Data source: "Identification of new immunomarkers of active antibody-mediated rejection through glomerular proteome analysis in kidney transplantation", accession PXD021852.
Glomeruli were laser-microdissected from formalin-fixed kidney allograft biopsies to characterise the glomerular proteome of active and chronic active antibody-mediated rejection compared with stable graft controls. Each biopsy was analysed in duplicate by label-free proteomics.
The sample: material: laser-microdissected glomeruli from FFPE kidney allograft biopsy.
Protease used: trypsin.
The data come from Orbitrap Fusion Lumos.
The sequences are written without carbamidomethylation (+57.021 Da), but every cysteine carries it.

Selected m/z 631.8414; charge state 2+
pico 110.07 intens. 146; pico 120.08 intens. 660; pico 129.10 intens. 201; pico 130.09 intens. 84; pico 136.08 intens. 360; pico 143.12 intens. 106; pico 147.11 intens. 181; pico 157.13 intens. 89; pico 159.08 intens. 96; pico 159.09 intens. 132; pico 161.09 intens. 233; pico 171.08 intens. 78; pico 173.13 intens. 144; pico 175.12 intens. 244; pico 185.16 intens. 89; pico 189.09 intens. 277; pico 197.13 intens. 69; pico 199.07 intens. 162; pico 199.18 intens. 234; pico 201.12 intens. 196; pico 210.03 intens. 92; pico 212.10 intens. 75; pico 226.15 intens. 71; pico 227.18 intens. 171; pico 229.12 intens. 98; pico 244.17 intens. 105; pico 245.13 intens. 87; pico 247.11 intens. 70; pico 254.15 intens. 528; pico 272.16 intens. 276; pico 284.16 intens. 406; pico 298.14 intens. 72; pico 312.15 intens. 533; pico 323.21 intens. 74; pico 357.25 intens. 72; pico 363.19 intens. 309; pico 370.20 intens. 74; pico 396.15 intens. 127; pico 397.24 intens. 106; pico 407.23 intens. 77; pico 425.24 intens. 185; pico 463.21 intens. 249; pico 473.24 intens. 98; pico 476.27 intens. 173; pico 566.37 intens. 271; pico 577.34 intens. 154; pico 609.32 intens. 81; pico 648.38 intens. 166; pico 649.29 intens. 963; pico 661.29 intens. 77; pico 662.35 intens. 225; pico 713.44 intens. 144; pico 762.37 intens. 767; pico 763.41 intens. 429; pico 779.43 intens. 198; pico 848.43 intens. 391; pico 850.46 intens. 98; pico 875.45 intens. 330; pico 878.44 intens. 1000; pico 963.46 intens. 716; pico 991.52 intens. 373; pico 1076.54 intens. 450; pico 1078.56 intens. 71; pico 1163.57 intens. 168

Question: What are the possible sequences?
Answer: ASLIDDAFALAR
How sure: confident, 99%
Competing matches: none close

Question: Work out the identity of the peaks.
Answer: imm(F) at 120.08, b2 at 159.08, y1 at 175.12, a3 at 244.17, b3-H2O at 254.15, b3 at 272.16, y5 at 577.34, y6 at 648.38, y7 at 763.41, y8 at 878.44, y9 at 991.52